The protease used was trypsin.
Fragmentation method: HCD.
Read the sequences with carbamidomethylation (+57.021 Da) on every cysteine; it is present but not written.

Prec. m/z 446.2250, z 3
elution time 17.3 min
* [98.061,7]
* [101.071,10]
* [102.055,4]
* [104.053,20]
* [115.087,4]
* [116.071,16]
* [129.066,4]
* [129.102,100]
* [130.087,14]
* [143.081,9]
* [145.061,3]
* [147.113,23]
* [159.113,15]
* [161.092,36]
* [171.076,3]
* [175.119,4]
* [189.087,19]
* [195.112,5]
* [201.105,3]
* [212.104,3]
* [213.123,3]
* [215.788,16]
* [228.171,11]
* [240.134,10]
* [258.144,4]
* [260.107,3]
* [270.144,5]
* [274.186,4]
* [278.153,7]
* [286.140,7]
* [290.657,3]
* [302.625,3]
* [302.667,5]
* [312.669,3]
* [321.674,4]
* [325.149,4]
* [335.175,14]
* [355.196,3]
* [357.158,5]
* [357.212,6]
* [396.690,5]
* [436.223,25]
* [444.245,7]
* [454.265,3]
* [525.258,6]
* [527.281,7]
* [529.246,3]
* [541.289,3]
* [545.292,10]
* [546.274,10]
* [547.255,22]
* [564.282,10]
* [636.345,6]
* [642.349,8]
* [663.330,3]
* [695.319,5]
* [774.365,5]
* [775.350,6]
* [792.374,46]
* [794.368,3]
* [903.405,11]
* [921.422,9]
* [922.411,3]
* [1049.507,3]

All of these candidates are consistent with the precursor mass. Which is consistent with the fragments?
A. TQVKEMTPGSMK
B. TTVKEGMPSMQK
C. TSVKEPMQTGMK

Candidate C, TSVKEPMQTGMK. How many b and y ions match? 2 for A, 1 for B and 15 for C.

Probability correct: 99%
Peak annotations:
101.071	imm Q
102.055	imm E
104.053	imm M
129.102	y1-H2O
130.087	y1-NH3
147.113	y1
161.092	a2
171.076	b2-H2O
189.087	b2
228.171	int(VK)
240.134	int(KE-H2O)
258.144	int(KE)
260.107	int(MQ)
270.144	b3-H2O
278.153	y2
312.669	b6-H2O^2
321.674	b6^2
335.175	y3
355.196	int(KEP)
357.158	int(PMQ)
357.212	int(VKE)
396.690	y7^2
436.223	y4
444.245	int(SVKE)
454.265	int(VKEP)
525.258	y9^2
527.281	b5-H2O
545.292	b5
546.274	y5-H2O
547.255	y5-NH3
564.282	y5
642.349	b6
695.319	y6
774.365	y7-H2O
775.350	y7-NH3
792.374	y7
903.405	y8-H2O
921.422	y8
1049.507	y9